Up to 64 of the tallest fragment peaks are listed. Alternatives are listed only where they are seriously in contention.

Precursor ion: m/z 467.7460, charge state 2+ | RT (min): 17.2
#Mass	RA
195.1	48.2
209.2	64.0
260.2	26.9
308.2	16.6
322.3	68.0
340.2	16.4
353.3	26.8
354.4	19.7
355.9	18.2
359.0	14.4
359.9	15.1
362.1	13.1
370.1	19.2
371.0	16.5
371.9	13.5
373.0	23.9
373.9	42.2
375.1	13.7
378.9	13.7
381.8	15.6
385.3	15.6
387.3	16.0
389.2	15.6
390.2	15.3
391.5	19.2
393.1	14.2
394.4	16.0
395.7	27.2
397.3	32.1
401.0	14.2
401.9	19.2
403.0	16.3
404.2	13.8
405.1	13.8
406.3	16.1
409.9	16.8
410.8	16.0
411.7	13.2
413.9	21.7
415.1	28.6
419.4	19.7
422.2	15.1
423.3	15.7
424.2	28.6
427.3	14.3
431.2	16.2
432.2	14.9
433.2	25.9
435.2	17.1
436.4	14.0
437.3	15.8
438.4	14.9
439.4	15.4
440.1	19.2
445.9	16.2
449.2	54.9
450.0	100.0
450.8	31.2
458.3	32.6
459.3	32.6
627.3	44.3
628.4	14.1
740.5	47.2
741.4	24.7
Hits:
#1 GHIGHQSAK, good
Mods: none
Calculated monoisotopic mass: 933.4781 Da
Backbone bonds with an ion: 3 of 8
Measured neutral mass: 933.477 Da
Residues the ladder does not order: G1-H2, G4-H5, Q6-K9
Annotation: y4 = 433.2, y6 +GH = 627.3, y7 +I = 740.5, b2 +GH = 195.1, b3 +I = 308.2, p-H2O^2+ = 458.3, y6 M+1 = 628.4, y7 M+1 = 741.4

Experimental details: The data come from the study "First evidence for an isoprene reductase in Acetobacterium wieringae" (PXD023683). Sample details: organism: enrichment culture (Acetobacterium wieringae and Comamonas sp.); material: cells; medium: H2/bicarbonate minimal medium; treatment: no isoprene; time: 10 days. Protein digestion was performed with trypsin. Instrument and fragmentation method: Orbitrap Fusion Lumos, HCD. MS2 resolution: low (0.5 m/z tolerance).